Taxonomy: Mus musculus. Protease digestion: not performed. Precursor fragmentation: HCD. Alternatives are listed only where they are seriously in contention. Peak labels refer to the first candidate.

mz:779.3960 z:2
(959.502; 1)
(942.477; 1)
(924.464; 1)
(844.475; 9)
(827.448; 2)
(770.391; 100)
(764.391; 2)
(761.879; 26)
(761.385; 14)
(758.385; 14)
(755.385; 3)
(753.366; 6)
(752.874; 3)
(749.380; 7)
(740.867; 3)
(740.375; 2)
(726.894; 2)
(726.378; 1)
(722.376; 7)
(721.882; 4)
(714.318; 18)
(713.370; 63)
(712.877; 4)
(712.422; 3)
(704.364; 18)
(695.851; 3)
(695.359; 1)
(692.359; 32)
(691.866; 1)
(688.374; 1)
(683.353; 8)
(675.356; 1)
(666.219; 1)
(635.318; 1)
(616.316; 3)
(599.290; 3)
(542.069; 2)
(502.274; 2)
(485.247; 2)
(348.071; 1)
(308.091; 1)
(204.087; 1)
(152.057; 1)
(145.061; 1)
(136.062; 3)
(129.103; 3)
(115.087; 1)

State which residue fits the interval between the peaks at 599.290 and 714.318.
That is a gap of 115.028, so it matches aspartate (D) (residue mass 115.027).

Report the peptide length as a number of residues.
Number of residues: 13.

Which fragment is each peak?
y6 at 688.374, y7 at 844.475, y8 at 959.502, b4 at 485.247, b5 at 599.290, b6 at 714.318, b11^2 at 635.318, b12^2 at 713.370, y7-NH3 at 827.448, y8-NH3 at 942.477, b12-H2O^2 at 704.364, prec-H2O^2 at 770.391

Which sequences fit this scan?
1. (ac)-ASQRNDRIQASRN (99%)

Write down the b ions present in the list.
b4, b5, b6, b11 and b12.

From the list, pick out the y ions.
y6, y7 and y8.

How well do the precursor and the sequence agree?
By calculation the m/z is 779.3957, which means an error of +0.4 ppm.